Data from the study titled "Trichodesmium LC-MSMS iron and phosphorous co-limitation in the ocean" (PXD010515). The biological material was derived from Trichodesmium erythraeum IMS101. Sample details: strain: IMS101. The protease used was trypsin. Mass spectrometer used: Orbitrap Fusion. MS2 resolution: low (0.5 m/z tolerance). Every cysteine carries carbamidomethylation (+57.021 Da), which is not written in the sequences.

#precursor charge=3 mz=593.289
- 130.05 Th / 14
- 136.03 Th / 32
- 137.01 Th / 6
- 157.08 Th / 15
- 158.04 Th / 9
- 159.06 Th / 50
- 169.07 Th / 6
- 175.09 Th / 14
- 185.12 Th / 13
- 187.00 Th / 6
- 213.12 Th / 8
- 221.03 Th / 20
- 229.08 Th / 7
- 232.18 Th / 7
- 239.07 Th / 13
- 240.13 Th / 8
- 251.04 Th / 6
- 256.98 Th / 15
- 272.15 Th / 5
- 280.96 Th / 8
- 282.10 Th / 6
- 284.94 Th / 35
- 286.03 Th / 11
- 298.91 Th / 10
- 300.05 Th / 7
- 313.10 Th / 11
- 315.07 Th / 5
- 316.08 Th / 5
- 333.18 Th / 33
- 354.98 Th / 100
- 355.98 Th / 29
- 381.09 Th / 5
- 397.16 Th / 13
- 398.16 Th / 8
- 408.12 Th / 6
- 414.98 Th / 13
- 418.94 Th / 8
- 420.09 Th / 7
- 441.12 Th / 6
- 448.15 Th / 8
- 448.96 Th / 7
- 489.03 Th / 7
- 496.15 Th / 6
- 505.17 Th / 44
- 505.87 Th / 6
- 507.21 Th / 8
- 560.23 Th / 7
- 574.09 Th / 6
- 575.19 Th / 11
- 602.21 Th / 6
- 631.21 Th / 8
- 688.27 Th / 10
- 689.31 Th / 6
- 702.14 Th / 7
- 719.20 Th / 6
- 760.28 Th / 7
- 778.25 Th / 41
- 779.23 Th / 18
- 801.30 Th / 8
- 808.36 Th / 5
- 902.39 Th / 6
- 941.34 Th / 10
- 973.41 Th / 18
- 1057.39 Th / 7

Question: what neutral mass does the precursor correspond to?
Multiplying (m/z − 1.00728) by 3 gives a neutral mass of 1776.845 Da.

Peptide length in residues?
Number of residues: 16.

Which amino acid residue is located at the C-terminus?
Arginine, symbol R.

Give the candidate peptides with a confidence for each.
AIQQPALDYWSGDSAR (very strong)

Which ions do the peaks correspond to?
ion	m/z
Imm-Y	136.03
a2 or y1-18	157.08
Imm-W	159.06
y1	175.09
b2	185.12
b4^2+	221.03
y2-17	229.08
b3	313.10
y3-18	315.07
y3	333.18
b4	441.12
y4	448.15
y5	505.17
y6-17	575.19
y7-18	760.28
y7	778.25
y7 M+1	779.23
y8	941.34